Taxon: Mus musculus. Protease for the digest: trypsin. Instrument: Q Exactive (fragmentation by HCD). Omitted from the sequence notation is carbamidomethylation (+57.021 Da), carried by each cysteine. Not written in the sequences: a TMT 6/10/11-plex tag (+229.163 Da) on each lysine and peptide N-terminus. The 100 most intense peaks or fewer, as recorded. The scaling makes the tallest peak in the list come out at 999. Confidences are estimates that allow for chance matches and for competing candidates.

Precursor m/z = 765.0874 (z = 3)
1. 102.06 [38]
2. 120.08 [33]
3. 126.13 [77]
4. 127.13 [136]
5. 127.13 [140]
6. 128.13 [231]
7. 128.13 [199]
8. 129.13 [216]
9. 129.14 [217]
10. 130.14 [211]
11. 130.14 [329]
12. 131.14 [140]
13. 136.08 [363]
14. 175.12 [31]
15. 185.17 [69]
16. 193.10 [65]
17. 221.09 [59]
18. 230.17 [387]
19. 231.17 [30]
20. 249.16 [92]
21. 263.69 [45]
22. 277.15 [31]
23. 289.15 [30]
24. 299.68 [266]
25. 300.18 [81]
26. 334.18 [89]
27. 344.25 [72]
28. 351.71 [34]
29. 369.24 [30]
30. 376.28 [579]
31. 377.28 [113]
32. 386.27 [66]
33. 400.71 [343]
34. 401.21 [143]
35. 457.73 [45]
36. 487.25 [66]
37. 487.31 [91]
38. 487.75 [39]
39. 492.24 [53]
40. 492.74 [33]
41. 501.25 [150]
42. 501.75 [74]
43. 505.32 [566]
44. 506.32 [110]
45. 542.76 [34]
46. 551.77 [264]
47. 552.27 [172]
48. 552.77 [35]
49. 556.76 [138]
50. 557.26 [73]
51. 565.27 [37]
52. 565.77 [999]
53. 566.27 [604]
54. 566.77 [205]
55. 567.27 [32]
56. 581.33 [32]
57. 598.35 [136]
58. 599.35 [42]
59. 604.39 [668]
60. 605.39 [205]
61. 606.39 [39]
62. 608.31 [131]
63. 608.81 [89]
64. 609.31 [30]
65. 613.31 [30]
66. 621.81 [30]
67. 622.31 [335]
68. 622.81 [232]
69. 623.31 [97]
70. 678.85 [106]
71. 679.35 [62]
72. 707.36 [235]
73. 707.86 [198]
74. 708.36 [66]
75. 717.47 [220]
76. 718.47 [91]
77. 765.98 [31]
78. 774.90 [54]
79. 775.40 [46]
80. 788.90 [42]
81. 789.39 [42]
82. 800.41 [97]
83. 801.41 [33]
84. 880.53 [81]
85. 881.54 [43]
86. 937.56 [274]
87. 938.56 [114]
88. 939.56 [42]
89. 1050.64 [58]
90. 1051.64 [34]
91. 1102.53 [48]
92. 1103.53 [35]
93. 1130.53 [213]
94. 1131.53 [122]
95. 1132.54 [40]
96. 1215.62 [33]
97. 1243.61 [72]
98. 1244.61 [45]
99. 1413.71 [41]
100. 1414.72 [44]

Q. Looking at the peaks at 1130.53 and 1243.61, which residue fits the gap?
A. The gap amounts to 113.08; the matching residue is leucine or isoleucine (L/I) at residue mass 113.08.

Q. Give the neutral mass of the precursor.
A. 2292.240 Da, which is the difference m/z − 1.00728 multiplied by 3.

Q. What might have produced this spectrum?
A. RPDSDGGSEIIGYIVEK
Match probability: 99%

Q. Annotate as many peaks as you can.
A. 376.28 (y1); 505.32 (y2); 604.39 (y3); 717.47 (y4); 880.53 (y5); 937.56 (y6); 1050.64 (y7); 386.27 (b1); 598.35 (b3); 299.68 (b3++); 800.41 (b5); 400.71 (b5++); 457.73 (b7++); 501.25 (b8++); 1130.53 (b9); 565.77 (b9++); 1243.61 (b10); 622.31 (b10++); 678.85 (b11++); 1413.71 (b12); 707.36 (b12++); 788.90 (b13++); 487.31 (y2-H2O); 581.33 (b3-NH3); 492.24 (b8-H2O++); 556.76 (b9-H2O++); 613.31 (b10-H2O++); 1102.53 (a9); 1215.62 (a10); 193.10 (GY-CO internal); 221.09 (GY internal); 249.16 (YI-CO internal); 277.15 (YI internal); 334.18 (IGY internal); 102.06 (imm E); 136.08 (imm Y); 230.17 (tag ion); 126.13 (reporter); 127.13 (reporter); 127.13 (reporter); 128.13 (reporter); 128.13 (reporter); 129.13 (reporter); 129.14 (reporter); 130.14 (reporter); 130.14 (reporter); 131.14 (reporter); 231.17 (tag ion isotope); 300.18 (b3++ isotope); 377.28 (y1 isotope); 401.21 (b5++ isotope); 492.74 (b8-H2O++ isotope); 501.75 (b8++ isotope); 506.32 (y2 isotope); 557.26 (b9-H2O++ isotope); 566.27 (b9++ isotope); 566.77 (b9++ 2nd isotope); 567.27 (b9++ 3rd isotope); 599.35 (b3 isotope); 605.39 (y3 isotope); 606.39 (y3 2nd isotope); 622.81 (b10++ isotope); 623.31 (b10++ 2nd isotope); 679.35 (b11++ isotope); 707.86 (b12++ isotope); 708.36 (b12++ 2nd isotope); 718.47 (y4 isotope); 789.39 (b13++ isotope); 801.41 (b5 isotope); 881.54 (y5 isotope); 938.56 (y6 isotope); 939.56 (y6 2nd isotope); 1051.64 (y7 isotope); 1103.53 (a9 isotope); 1131.53 (b9 isotope); 1132.54 (b9 2nd isotope); 1244.61 (b10 isotope); 1414.72 (b12 isotope)